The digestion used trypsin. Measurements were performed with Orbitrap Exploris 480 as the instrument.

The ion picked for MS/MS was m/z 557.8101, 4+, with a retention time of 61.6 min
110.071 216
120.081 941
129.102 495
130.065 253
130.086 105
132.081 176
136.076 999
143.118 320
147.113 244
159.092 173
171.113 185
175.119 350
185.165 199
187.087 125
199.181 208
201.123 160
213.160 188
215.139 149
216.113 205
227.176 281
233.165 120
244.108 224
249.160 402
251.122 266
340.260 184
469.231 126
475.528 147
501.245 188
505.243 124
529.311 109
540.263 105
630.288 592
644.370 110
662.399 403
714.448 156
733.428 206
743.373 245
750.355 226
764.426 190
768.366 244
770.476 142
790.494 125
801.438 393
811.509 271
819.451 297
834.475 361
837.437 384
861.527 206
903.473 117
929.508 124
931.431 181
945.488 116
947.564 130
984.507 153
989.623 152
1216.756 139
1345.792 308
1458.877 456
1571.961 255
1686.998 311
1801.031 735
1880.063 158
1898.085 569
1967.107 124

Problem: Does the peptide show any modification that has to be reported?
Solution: Modifications to report: none.

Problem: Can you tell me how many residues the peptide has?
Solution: 19 residues in total.

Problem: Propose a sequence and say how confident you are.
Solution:
1. GWSPNDLLENLKAKPYVKR - very strong, 99%

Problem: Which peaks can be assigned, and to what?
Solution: Y immonium 136.076; W immonium 159.092; y1 175.119; a2 216.113; b2 244.108; y5 662.399; y6 790.494; y7 861.527; y8 989.623; y10 1216.756; y11 1345.792; y12 1458.877; y13 1571.961; y14 1686.998; y15 1801.031; y16-18 1880.063; y16 1898.085; y17-18 1967.107

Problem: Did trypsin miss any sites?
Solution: The sequence shows 2: after K12 and K18.

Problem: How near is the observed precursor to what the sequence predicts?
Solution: The expected m/z is 557.8101, making the error 0.0 ppm.